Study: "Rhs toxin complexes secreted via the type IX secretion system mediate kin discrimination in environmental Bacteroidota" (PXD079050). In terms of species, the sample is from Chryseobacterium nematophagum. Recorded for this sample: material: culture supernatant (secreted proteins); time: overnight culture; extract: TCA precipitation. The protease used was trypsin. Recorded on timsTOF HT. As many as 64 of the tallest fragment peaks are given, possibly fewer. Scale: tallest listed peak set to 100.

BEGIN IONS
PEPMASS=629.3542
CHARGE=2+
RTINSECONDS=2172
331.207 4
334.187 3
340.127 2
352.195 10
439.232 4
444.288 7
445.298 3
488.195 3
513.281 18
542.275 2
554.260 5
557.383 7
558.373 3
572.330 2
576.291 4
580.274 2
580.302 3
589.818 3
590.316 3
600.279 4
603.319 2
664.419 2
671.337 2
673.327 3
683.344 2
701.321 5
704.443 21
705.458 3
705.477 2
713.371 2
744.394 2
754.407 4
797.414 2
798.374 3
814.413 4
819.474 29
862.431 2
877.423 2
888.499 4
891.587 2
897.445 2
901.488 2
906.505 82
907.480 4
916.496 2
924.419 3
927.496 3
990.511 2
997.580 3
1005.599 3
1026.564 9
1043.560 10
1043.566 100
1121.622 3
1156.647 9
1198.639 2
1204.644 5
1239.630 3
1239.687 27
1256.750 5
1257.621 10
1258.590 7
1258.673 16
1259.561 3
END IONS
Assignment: TLHSDFIIVGR
Probability correct: 99%
Calculated mass: 1256.6877 Da
Explained intensity: 47%
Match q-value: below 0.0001
Source protein: Orotate phosphoribosyltransferase (pyrE, A0A3M7L7F2)
Position in protein: 415-425
Species: Chryseobacterium nematophagum
Observed mass: 1256.694 Da
Residues whose order the peaks leave open: G10-R11
Peak identities: y3 331.207, y4 444.288, y5 557.383, y6 704.443, y7 819.474, y8 906.505, y9 1043.560, y10 1156.647, b3 352.195, b4 439.232, b5 554.260, b6 701.321, b7 814.413, b8 927.496, b9 1026.564, y8-H2O 888.499, y9-H2O++ 513.281, b3-H2O 334.187, a6 673.327, int(HSD) 340.127